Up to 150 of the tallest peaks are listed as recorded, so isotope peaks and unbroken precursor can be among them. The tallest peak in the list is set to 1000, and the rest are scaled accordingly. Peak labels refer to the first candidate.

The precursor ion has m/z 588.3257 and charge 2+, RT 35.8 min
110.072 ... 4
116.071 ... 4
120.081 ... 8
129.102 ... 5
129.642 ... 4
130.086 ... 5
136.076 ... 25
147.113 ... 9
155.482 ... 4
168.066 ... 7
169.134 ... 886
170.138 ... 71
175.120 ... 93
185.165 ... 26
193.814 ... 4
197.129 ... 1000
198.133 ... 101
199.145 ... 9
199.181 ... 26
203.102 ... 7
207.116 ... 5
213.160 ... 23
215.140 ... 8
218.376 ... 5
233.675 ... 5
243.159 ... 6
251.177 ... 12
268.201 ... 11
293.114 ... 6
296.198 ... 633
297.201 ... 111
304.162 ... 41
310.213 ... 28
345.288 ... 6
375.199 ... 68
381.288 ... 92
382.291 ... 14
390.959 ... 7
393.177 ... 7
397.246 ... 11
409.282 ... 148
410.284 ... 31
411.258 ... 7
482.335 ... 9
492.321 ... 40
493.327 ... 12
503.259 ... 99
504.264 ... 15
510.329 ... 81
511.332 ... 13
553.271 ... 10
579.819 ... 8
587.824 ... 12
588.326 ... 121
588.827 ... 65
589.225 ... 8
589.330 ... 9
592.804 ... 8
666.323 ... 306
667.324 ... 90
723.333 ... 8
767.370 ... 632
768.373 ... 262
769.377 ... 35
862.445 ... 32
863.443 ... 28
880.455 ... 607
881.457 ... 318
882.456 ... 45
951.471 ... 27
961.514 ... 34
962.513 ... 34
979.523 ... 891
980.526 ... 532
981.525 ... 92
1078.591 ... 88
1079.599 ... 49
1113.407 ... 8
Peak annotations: {"197.13": "b2", "979.52": "y8", "169.13": "a2", "296.20": "b3", "767.37": "y6", "880.46": "y7", "980.53": "y8 isotope", "881.46": "y7 isotope", "666.32": "y5", "768.37": "y6 isotope", "409.28": "b4", "588.33": "parent^2", "297.20": "b3 isotope", "198.13": "b2 isotope", "503.26": "y4", "175.12": "y1", "381.29": "a4", "981.53": "y8 2nd isotope", "667.32": "y5 isotope", "1078.59": "y9", "510.33": "b5", "170.14": "a2 isotope", "375.20": "y3", "588.83": "parent^2 isotope", "1079.60": "y9 isotope", "882.46": "y7 2nd isotope", "304.16": "y2", "492.32": "b5-H2O", "769.38": "y6 2nd isotope", "962.51": "y8-H2O isotope", "961.51": "y8-H2O", "862.45": "y7-H2O", "410.28": "b4 isotope", "863.44": "y7-H2O isotope", "185.17": "int. VL-CO", "136.08": "imm Y", "213.16": "int. VL", "504.26": "y4 isotope", "382.29": "a4 isotope", "511.33": "b5 isotope", "493.33": "b5-H2O isotope", "268.20": "a3", "482.34": "a5", "199.15": "int. VV", "589.33": "parent^2 2nd isotope", "215.14": "int. LT", "393.18": "int. TYQ"}
Sequence: PVVLTYQAER
Probability: 99%
Mods: none
Molecular formula: C53H86N14O16
Calculated mass: 1174.6346 Da
Precursor mass error: +1.9 ppm
Intensity explained: 97%
Bonds covered: 9 of 9
Species: Homo sapiens
Neutral mass: 1174.637 Da
Residues whose order the peaks leave open: none

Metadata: The sample material stems from Homo sapiens. Spectra were acquired by HCD fragmentation.